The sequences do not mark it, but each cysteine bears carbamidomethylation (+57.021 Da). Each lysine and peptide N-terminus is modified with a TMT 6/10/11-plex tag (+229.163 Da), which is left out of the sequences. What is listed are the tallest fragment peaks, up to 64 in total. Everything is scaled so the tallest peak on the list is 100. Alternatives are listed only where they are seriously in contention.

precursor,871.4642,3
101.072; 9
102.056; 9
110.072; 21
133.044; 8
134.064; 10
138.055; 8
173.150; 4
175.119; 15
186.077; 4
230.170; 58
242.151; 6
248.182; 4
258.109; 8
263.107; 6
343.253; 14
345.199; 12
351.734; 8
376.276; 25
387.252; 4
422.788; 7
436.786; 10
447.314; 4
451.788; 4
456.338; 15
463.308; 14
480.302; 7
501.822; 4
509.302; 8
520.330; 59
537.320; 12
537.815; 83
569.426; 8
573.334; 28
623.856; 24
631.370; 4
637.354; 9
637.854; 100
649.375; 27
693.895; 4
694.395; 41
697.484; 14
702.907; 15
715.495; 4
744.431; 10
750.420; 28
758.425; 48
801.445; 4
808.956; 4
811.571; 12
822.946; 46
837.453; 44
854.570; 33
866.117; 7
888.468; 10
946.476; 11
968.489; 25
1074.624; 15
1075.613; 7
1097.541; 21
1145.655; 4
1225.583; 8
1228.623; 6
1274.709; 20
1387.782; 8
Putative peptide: DKAVSDAELQEMSTEGSK
Match confidence: high
Modified residues: only the fixed ones | Monoisotopic mass: 2611.3619 Da | Precursor error: +3.4 ppm | Share of listed intensity explained: 71% | Bond coverage: 17 of 17 | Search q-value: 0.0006 | Protein match: Clusterin (CLU, A0ABI7ZKA1) | Residues: 33-50 | Protein's organism: Felis catus | Measured neutral mass: 2611.371 Da | Cleavage: one end was not made by the enzyme
Marked peaks:
b8(2+) 637.854
b6(2+) 537.815
y3 520.330
tag ion 230.170
b10(2+) 758.425
b11(2+) 822.946
y6 837.453
b9(2+) 694.395
b7(2+) 573.334
y5 750.420
y4 649.375
y1 376.276
y7 968.489
y8 1097.541
b8 1274.709
b6 1074.624
y2 463.308
b1 345.199
b4(2+) 436.786
b12(2+) 888.468
immonium Q 101.072
immonium E 102.056
y9 1225.583
QE internal 258.109
b2(2+) 351.734
b9 1387.782
b5(2+) 480.302
LQ internal 242.151
b3(2+) 387.252
y4-H2O 631.370
b7 1145.655

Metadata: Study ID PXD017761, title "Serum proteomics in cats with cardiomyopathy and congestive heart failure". The biological source of the sample is Felis catus. Recorded for this sample: material: serum. Proteins were cut into peptides with trypsin. MS/MS acquired on Q Exactive.